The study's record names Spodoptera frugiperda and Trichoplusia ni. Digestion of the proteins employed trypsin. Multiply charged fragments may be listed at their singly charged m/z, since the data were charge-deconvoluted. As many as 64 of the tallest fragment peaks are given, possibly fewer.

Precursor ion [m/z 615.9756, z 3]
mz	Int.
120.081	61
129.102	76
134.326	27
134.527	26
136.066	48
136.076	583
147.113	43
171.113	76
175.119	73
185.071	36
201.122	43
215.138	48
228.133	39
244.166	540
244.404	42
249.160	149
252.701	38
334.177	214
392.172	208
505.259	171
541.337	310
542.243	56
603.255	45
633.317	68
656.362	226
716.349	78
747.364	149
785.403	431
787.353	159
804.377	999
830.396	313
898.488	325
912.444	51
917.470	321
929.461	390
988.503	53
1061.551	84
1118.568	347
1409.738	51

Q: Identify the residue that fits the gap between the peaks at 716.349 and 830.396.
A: Observed difference: 114.047. Matching residue: asparagine (N). Residue mass: 114.043.

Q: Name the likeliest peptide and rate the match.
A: TKDEELNVIGNQLGC(cam)R
How sure: very high, 99%

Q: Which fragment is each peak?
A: internal IG 171.11; y1 175.12; internal LN 228.13; y3 392.17; y4 505.26; b5 603.26; y5 633.32; b6 716.35; y6 747.36; y7-NH3 787.35; y7 804.38; b7 830.40; b8-NH3 912.44; y8 917.47; b8 929.46

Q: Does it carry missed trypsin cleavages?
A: 1 left uncut: after K2.

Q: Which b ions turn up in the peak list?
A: b5, b6, b7 and b8.